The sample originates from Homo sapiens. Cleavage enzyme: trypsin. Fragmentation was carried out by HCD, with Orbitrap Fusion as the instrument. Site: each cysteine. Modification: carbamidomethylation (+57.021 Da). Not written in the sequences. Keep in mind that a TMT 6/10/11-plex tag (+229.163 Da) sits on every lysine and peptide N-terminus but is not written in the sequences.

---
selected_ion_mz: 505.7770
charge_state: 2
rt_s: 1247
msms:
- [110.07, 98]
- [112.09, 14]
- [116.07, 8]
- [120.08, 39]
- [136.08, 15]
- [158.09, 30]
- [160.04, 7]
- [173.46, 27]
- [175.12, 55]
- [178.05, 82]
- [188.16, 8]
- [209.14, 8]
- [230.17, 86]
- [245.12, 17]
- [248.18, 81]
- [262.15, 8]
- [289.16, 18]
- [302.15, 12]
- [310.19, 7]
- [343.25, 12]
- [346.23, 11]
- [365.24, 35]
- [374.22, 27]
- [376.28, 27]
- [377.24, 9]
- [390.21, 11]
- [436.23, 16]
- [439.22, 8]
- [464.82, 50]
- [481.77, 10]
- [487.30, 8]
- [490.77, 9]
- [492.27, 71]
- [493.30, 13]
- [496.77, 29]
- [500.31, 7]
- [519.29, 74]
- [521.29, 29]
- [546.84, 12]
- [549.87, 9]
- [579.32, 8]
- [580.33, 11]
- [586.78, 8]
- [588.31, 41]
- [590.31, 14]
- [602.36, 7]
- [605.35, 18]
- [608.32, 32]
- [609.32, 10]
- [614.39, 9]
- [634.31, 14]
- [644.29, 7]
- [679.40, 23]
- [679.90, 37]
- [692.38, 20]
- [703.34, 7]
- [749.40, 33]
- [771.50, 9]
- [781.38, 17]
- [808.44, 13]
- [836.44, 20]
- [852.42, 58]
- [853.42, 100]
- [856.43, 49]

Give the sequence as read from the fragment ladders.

Neutral mass 1009.539 Da (precursor m/z 505.7770, 2+).

y series, C-terminal end first, starting from the mass of water plus a proton (19.018):
y1 175.12: +156.10 = R
y2 262.15: +87.03 = S
y? 519.29: +257.14 = perhaps R + T (order unknown)
y? 634.31: +115.02 = D
Remaining mass between the last y ion and MH+: 376.24 = F with the terminal +229.16

b ions read from the N-terminal end; the starting point is a proton (1.007):
b1 377.24: +376.23 = F with the terminal +229.16
b2 492.27: +115.03 = D
b3 605.35: +113.08 = L/I
b4 692.38: +87.03 = S
b5 749.40: +57.02 = G
b6 836.44: +87.04 = S
Last b -> MH+ - H2O (whole peptide): 156.10 = R

The matching sequence is FDLSGSR, which has a calculated mass of 1009.540 Da. Telling L from I takes more than these masses.

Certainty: very strong
Annotated peaks: 230.17 = cleaved tag; 519.29 = y5; 492.27 = b2; 175.12 = y1; 120.08 = imm F; 749.40 = b5; 158.09 = y1-NH3; 496.77 = p-H2O++; 836.44 = b6; 692.38 = b4; 605.35 = b3; 245.12 = y2-NH3; 112.09 = imm R-NH3; 634.31 = y6; 808.44 = a6; 302.15 = y3-NH3; 377.24 = b1; 262.15 = y2